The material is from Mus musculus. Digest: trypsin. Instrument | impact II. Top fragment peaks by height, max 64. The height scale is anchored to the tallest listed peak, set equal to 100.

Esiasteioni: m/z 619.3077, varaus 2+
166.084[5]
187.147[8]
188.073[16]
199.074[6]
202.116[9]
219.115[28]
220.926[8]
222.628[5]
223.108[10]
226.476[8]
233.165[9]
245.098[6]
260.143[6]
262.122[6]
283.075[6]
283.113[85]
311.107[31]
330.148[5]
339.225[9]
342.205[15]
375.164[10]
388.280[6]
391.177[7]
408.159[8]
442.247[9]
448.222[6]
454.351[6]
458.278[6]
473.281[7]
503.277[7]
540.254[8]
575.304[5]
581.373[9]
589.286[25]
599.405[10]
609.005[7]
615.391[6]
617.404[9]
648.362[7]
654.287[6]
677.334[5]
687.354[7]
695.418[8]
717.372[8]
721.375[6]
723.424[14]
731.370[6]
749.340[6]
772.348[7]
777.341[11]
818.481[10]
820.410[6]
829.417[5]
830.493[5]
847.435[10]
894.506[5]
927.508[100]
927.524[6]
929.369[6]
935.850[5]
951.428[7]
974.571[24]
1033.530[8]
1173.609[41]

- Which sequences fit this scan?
  M(ox)YPLKPTWW (99%)

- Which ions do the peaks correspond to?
  283.113 a2, 311.107 b2, 391.177 y2, 408.159 b3, 589.286 y4, 717.372 y5, 723.424 internal PLKPTW, 829.417 b7-18, 847.435 b7, 927.508 y7, 1033.530 b8

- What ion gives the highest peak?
  m/z: 927.508 | Ion: y7 | Description: the last 7 residues (PLKPTWW), charge 1+